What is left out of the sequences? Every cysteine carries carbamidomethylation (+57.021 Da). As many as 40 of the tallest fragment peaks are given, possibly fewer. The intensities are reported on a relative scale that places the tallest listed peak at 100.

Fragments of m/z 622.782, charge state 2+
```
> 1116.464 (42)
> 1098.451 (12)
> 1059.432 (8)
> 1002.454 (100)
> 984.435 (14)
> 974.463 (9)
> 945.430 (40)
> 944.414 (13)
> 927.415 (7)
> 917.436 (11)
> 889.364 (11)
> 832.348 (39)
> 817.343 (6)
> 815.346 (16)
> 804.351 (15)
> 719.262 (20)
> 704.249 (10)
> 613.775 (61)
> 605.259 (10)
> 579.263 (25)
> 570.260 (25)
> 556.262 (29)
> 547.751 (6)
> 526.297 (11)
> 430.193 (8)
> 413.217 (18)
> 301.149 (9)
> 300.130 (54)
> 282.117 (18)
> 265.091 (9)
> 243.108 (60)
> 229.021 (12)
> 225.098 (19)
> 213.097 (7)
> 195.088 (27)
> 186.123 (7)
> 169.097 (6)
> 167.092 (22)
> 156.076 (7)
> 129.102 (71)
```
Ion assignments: 243.11: y2, 300.13: y3, 413.22: y4, 526.30: y5, 944.41: y8, 1059.43: y9, 1116.46: y10, 186.12: b2, 301.15: b3, 430.19: b4, 719.26: b6, 832.35: b7, 945.43: b8, 1002.45: b9, 570.26: b10++, 225.10: y2-H2O, 282.12: y3-H2O, 1098.45: y10-H2O, 169.10: b2-NH3, 927.42: b8-H2O, 984.44: b9-H2O, 804.35: a7, 917.44: a8, 974.46: a9, 613.78: precursor-H2O++, 167.09: internal GH-CO, 195.09: internal GH
Peptide: KGDECELLGHS - 99%
PTMs: only the fixed ones
Monoisotopic mass: 1243.5503 Da
Intensity explained: 76%
Bonds covered: 9 of 10
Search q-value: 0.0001
Residues the ladder does not order: C5-E6

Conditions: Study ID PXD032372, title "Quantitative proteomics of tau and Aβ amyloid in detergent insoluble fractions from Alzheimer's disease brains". Organism(s): Homo sapiens. Conditions of this sample: material: frontal cortex; clinical group: Alzheimer's disease. Protein cleavage by Lys-N. Instrument: Orbitrap Eclipse, HCD.